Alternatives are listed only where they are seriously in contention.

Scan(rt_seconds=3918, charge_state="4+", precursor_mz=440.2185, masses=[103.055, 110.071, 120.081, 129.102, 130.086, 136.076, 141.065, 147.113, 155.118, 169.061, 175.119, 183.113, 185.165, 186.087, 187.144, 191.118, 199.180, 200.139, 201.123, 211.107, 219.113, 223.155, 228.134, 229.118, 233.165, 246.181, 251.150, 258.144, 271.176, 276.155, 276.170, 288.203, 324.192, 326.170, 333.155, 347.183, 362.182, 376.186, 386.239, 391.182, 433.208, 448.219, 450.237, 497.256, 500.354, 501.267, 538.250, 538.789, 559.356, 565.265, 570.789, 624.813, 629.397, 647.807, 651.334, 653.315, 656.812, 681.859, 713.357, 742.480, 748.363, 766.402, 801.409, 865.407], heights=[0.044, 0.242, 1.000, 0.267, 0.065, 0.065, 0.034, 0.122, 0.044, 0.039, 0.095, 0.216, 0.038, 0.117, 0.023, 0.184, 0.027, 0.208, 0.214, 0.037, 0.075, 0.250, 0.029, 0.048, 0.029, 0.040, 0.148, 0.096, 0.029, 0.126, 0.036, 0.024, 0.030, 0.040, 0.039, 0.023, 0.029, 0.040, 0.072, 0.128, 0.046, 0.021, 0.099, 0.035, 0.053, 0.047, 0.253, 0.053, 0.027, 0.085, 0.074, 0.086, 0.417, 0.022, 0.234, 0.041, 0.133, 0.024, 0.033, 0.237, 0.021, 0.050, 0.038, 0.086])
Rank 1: FANLGDFKGDKN[Deamidated]GM[Oxidation]VK [99%]
Elemental formula: C77H120N20O25S
Calculated mass: 1756.8454 Da
Error: -0.3 ppm
Explained intensity: 42%
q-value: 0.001
Observed mass: 1756.845 Da
Order not shown by the fragments: F1-A2, G5-D6, G9-D10, G13-M14
Peak annotations:
Imm-F 120.081
y(1)-H2O 129.102
y(1)-NH3 130.086
y(1) 147.113
a(2) 191.118
b(2) 219.113
y(2) 246.181
b(3) 333.155
y(6) 2+ 347.183
y(3)-NH3 376.186
y(4)-CH4SO 386.239
y(8) 2+ 433.208
internal-GDFK 448.219
y(4) 450.237
y(9) 2+ 497.256
y(5)-CH4SO 501.267
y(10)-CH4SO 2+ 538.789
y(5) 565.265
y(10) 2+ 570.789
y(12)-CH4SO 2+ 624.813
y(12)-H2O 2+ 647.807
y(12) 2+ 656.812
y(13) 2+ 713.357
y(8)-CH4SO 801.409
y(8) 865.407

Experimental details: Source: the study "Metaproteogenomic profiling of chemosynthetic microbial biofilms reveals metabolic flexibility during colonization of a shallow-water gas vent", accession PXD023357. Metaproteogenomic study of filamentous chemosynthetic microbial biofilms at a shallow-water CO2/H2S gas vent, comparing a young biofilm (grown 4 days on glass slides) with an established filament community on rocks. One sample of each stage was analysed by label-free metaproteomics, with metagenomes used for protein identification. Sample conditions: organism: microbial mat metagenome (Epsilon- and Gammaproteobacteria); material: filamentous microbial biofilm; setting: shallow-water marine gas vent, about 3 m depth; extract: total protein, Laemmli buffer and urea, in-gel trypsin digest; method: label-free nanoLC-MS/MS, C18, Q Exactive HF, data-dependent acquisition. Digested with trypsin.